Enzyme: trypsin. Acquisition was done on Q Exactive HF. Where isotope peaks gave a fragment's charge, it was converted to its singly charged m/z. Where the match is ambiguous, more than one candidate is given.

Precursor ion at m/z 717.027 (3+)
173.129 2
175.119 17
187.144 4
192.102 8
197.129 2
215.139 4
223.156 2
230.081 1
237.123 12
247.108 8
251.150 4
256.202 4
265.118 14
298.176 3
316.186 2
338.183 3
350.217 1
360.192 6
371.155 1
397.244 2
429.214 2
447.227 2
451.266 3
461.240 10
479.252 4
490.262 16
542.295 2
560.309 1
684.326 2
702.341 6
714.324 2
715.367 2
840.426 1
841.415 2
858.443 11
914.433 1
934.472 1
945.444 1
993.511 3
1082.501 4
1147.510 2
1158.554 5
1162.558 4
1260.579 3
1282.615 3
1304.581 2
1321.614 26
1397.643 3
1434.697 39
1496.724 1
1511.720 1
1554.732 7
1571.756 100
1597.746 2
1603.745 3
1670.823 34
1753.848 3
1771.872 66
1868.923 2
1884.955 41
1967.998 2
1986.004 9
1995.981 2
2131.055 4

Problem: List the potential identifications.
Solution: YTITVHLYANDRPDSIDR
Confidence in the match: 0.99
Next best: none found

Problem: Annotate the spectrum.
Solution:
mz,ion
175.119,y1
490.262,y4
702.341,y6
858.443,y7
1158.554,y10
1321.614,y11
1434.697,y12
1571.756,y13
1670.823,y14
1771.872,y15
1884.955,y16
1986.004,y17
993.511,y17^2
265.118,b2
479.252,b4
684.326,y6-H2O
840.426,y7-H2O
841.415,y7-NH3
1304.581,y11-NH3
1554.732,y13-NH3
1753.848,y15-H2O
934.472,y16-NH3^2
1967.998,y17-H2O
247.108,b2-H2O
360.192,b3-H2O
461.240,b4-H2O
560.309,b5-H2O
237.123,a2
187.144,internal TI-CO
197.129,internal TI-H2O
215.139,internal TI
223.156,internal HL-CO
251.150,internal HL
298.176,internal TIT-H2O
316.186,internal TIT
338.183,internal TVH
350.217,internal VHL
451.266,internal ITVH

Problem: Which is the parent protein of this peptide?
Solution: ABM domain-containing protein (BJF96_g5016, A0AA44WHE9), residues 3 to 20.

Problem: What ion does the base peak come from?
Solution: m/z 1571.756 corresponds to y13, i.e. the last 13 residues (HLYANDRPDSIDR), charge 1+.